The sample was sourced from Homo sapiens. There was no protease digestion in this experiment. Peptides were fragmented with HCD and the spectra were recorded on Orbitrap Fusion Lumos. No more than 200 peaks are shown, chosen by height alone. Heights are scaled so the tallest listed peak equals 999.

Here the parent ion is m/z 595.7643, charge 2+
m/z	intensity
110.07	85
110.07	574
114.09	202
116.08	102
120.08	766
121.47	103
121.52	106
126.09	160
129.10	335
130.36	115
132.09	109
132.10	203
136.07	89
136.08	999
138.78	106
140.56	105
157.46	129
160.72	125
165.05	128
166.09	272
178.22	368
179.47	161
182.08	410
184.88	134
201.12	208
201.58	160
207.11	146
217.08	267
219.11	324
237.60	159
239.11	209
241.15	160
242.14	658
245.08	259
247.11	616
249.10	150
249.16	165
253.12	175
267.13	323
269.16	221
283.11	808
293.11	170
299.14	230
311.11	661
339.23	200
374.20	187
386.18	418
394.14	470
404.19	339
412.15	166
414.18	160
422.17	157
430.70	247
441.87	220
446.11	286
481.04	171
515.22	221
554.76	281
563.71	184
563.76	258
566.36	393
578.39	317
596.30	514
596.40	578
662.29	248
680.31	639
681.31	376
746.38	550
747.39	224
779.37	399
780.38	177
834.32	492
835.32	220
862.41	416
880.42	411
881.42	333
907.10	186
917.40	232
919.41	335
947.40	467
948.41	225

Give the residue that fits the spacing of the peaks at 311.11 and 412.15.
Spacing 101.04 -> threonine (T), residue mass 101.05.

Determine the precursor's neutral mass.
1189.514 Da, which is the difference m/z − 1.00728 multiplied by 2.

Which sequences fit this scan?
M[+15.9949]YTVFEHTF 99%

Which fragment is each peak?
136.08 -> Imm-Y; 283.11 -> a2; 120.08 -> Imm-F; 311.11 -> b2; 680.31 -> y5; 247.11 -> b2-64; 110.07 -> Imm-H; 394.14 -> b3-18; 386.18 -> y3-18; 862.41 -> y7-18; 880.42 -> y7; 779.37 -> y6; 681.31 -> y5 iso1; 404.19 -> y3; 881.42 -> y7 iso1; 267.13 -> y2; 166.09 -> y1; 563.76 -> precursor-64^2+; 662.29 -> y5-18; 515.22 -> y4-18; 780.38 -> y6 iso1; 412.15 -> b3; 414.18 -> int. FEH